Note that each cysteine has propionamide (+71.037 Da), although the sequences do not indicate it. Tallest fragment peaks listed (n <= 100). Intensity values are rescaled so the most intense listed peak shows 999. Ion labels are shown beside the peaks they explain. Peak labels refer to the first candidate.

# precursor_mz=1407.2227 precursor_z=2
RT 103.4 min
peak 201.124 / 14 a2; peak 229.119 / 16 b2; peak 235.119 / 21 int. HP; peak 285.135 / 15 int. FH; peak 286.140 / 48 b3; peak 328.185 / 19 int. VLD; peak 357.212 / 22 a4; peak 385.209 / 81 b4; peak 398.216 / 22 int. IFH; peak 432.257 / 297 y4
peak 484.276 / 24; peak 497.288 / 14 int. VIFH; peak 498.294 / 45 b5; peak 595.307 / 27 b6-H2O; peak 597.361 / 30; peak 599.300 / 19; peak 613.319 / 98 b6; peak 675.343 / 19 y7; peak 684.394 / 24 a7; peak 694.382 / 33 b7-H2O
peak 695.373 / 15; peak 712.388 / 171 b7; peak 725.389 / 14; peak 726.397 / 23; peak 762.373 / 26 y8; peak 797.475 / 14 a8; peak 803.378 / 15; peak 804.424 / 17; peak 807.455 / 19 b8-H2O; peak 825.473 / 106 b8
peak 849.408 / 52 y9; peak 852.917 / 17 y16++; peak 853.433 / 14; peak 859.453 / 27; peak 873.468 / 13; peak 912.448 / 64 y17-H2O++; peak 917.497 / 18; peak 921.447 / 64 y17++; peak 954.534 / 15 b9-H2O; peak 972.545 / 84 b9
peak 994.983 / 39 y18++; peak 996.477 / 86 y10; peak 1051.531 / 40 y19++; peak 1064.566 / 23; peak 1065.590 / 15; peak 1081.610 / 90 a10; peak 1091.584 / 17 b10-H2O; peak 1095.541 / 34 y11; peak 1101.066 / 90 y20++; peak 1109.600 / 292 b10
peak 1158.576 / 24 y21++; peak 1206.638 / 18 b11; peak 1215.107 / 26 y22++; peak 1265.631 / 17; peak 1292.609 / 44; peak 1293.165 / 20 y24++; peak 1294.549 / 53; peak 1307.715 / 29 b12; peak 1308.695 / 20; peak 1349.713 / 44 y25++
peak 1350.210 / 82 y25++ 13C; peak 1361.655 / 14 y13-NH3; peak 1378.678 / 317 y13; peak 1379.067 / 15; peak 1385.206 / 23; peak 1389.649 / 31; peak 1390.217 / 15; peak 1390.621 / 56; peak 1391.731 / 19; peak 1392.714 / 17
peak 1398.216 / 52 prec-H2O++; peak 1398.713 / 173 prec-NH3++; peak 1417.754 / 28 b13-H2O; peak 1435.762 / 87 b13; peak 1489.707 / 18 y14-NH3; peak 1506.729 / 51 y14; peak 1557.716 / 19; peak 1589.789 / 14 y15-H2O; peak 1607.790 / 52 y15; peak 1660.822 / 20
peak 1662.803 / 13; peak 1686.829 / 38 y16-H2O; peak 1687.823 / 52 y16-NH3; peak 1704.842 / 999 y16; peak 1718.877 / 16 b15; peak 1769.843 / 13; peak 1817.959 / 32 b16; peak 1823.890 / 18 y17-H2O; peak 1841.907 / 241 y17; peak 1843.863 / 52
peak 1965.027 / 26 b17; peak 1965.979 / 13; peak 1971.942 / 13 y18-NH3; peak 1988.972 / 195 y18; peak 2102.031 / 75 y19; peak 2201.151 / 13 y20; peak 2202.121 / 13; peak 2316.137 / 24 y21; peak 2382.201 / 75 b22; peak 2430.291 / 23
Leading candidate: DLGVLDVIFHPTQPWVFSSGADGTVR, 99%
PTMs: none
Formula: C129H193N33O38
Mass error: +4.4 ppm
Share of listed intensity explained: 87%
Backbone bonds with an ion: 19 of 25
From protein: Ribosome biogenesis protein BOP1 (BOP1, Q14137)
Observed mass: 2812.431 Da
Stretches of unproven order: P14-W15, G20-D22, G23-R26

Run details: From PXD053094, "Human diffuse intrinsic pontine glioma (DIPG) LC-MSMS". This one is from Homo sapiens. Recorded for this sample: material: anti-Flag immunoprecipitate from whole-cell lysate; extract: Flag affinity pull-down, SDS-PAGE gel bands. Proteolysis: trypsin. The spectra come from Q Exactive HF, and fragmentation was by HCD.